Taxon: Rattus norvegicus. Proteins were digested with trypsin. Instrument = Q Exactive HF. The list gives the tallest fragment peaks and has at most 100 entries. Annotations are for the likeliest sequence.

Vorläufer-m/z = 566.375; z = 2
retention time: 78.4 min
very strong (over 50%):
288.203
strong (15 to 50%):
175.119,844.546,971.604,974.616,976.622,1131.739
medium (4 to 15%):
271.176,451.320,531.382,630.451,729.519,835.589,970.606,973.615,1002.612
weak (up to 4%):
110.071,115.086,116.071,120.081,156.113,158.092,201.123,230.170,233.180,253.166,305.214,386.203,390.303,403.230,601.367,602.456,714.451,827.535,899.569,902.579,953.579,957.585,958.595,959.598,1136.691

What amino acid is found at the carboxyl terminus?
Arginine, written R.

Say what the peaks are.
y1-17 158.09; y1 175.12; y2-17 271.18; y2 288.20; intact tag 305.21; y3-17 386.20; a1 390.30; y3 403.23; b2 531.38; y5 601.37; a3 602.46; b3 630.45; y6 714.45; b4 729.52; b5 844.55; p 1131.74

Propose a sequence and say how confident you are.
(+304.21)-LLVVDIR, confident

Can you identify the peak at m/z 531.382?
The ion observed at m/z 531.382 is b2. It represents the first 2 residues (LL), charge 1+.

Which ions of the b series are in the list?
b2, b3, b4 and b5.

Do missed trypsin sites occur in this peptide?
The peptide contains none.